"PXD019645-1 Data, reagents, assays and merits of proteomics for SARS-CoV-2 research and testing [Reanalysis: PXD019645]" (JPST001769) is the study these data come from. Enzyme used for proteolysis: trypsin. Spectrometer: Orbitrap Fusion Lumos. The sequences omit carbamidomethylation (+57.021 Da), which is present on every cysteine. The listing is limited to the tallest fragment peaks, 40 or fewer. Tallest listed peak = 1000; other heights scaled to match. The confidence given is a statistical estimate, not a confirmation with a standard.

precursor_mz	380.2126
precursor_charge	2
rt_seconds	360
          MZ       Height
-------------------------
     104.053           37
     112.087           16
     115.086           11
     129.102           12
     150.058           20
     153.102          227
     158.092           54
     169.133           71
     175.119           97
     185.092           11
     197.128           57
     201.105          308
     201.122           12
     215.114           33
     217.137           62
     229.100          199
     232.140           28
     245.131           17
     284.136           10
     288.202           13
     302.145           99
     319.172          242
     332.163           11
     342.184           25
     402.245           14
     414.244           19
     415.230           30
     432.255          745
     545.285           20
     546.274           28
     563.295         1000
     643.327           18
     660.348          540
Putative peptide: VPMISGR (0.99)
Molecular formula: C32H58N10O9S; Monoisotopic mass: 758.4109 Da; Matched intensity: 92%; Backbone bonds with an ion: 6 of 6; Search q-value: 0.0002; Neutral mass: 758.411 Da
Ions assigned: 563.295 = y5; 432.255 = y4; 660.348 = y6; 201.105 = int PM-CO; 319.172 = y3; 229.100 = int PM; 302.145 = y3-NH3; 175.119 = y1; 169.133 = a2; 217.137 = int MI-CO; 197.128 = b2; 158.092 = y1-NH3; 104.053 = immonium M; 215.114 = y2-NH3; 415.230 = y4-NH3; 546.274 = y5-NH3; 232.140 = y2; 342.184 = int PMI; 545.285 = y5-H2O; 414.244 = y4-H2O; 643.327 = y6-NH3; 245.131 = int MI; 112.087 = immonium R-NH3; 201.122 = int IS; 332.163 = int MIS